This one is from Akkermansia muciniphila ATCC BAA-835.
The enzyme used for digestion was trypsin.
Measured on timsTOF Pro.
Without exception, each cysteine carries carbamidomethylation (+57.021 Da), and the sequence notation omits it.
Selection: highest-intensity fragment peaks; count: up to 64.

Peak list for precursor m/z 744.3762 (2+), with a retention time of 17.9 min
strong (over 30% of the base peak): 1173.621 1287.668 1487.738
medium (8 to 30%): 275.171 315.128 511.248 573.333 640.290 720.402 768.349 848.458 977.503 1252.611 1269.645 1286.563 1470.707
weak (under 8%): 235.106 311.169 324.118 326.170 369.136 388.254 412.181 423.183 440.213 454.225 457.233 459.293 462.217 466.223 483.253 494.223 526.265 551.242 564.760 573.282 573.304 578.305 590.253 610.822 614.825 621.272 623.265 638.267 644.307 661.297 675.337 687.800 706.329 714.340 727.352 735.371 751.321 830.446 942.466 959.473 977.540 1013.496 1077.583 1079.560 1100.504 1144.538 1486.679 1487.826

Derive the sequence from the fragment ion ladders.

Precursor record: m/z 744.3762 | charge 2+ | neutral mass 1486.738 Da.

y series, C-terminal residue first, counted from water plus a proton (19.018):
y? 275.171: +256.153 = a gap, perhaps K + Q
y? 388.254: +113.083 = L/I
y? 459.293: +71.039 = A
y? 573.333: +114.040 = N
y? 720.402: +147.069 = F
y? 848.458: +128.056 = Q
y? 977.503: +129.045 = E
y? 1173.621: +196.118 = a gap, perhaps P + V
y? 1287.668: +114.047 = N
Difference between MH+ and the last y ion: 200.08 = a gap, perhaps A + E

Reading from the N-terminal end, the b series starts at a proton (1.007):
b? 315.128: +314.121 = a gap, perhaps Q + W
b? 412.181: +97.053 = P
b? 511.248: +99.067 = V
b? 640.290: +129.042 = E
b? 768.349: +128.059 = Q
b? 1100.504: +332.155 = unidentified residues

What the steps support is <200.08>NPVEQFNAL<256.153>; they leave the rest open. Read L as L or I.

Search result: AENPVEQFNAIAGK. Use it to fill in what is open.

The gap of 200.08 is AE, calculated 200.080.
The gap of 256.153 is AGK, calculated 256.154.
Its calculated mass is 1486.742 Da, and the precursor gives 1486.738.

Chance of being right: 99%
Ion assignments:
y11: 1173.62
y12: 1287.67
prec: 1487.74
y8: 848.46
y7: 720.40
y9: 977.50
b3: 315.13
b6: 640.29
y6: 573.33
y3: 275.17
b5: 511.25
b7: 768.35
y12-H2O: 1269.65
y5: 459.29
b4: 412.18
int(NPV): 311.17
prec-H2O(2+): 735.37
y4: 388.25
a5: 483.25
b5-NH3: 494.22
b6-NH3: 623.27
y11-H2O(2+): 578.31
b7-NH3: 751.32
int(ENPV): 440.21
b10: 1100.50
int(PVEQ): 454.23
int(PVE): 326.17